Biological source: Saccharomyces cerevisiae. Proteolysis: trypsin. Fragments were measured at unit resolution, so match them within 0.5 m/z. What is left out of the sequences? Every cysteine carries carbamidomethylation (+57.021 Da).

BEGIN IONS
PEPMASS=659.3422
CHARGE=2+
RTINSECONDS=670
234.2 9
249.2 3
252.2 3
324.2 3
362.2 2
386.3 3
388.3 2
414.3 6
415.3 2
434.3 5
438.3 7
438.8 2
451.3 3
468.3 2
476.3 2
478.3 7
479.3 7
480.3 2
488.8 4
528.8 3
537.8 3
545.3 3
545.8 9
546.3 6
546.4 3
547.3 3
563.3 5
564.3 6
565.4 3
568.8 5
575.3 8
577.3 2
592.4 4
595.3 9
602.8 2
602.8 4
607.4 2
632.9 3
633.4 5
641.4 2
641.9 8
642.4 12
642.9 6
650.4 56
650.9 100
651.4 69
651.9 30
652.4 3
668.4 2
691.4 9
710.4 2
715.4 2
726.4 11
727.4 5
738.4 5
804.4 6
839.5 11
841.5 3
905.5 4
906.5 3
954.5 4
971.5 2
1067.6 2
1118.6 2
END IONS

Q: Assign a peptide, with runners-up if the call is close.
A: QVNHLYSELSK - high

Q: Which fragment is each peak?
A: y2 +SK = 234.2, y4 +EL = 476.3, y5 +S = 563.3, y6 +Y = 726.4, y7 +L = 839.5, y8 2+ +H = 488.8, y9 2+ +N = 545.8, y10 2+ +V = 595.3, b4 = 479.3, b5 +L = 592.4, b8 +YSE = 971.5, y5-H2O = 545.3, b3-H2O = 324.2, b5-NH3 = 575.3, b6-NH3 = 738.4, b8-NH3 = 954.5, b9-NH3 = 1067.6, a4 = 451.3, a5 = 564.3, precursor-H2O 2+ = 650.4, b4 iso1 = 480.3

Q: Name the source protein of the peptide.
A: Spindle pole body assembly component MPS3 (MPS3, P47069), residues 201 to 211.

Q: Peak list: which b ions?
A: b4, b5 and b8.